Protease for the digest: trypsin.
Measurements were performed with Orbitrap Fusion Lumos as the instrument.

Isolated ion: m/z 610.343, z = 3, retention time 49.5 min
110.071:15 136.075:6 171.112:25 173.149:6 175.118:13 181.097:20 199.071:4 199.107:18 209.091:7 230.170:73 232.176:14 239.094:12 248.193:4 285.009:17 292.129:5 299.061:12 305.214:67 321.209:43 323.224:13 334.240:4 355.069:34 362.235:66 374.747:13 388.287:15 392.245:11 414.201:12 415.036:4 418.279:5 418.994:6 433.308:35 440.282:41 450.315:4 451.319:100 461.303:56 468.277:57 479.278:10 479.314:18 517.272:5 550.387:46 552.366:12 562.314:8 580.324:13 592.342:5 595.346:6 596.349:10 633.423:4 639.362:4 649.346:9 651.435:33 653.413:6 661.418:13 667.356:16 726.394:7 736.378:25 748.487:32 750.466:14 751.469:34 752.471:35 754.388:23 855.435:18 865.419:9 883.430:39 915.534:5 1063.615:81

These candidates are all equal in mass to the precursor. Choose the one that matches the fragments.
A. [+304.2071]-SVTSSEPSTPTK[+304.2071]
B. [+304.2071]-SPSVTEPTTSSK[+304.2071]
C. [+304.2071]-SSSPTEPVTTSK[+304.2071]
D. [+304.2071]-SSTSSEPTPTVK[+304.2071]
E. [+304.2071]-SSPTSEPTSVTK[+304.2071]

D - [+304.2071]-SSTSSEPTPTVK[+304.2071].

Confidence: 0.99
Ion assignments: 305.214 = cleaved tag, 374.747 = y4++, 392.245 = b1, 433.308 = y1-H2O, 451.319 = y1, 479.278 = b2, 550.387 = y2, 562.314 = b3-H2O, 580.324 = b3, 633.423 = y3-H2O, 639.362 = a4, 649.346 = b4-H2O, 651.435 = y3, 667.356 = b4, 726.394 = a5, 736.378 = b5-H2O, 748.487 = y4, 754.388 = b5, 855.435 = a6, 865.419 = b6-H2O, 883.430 = b6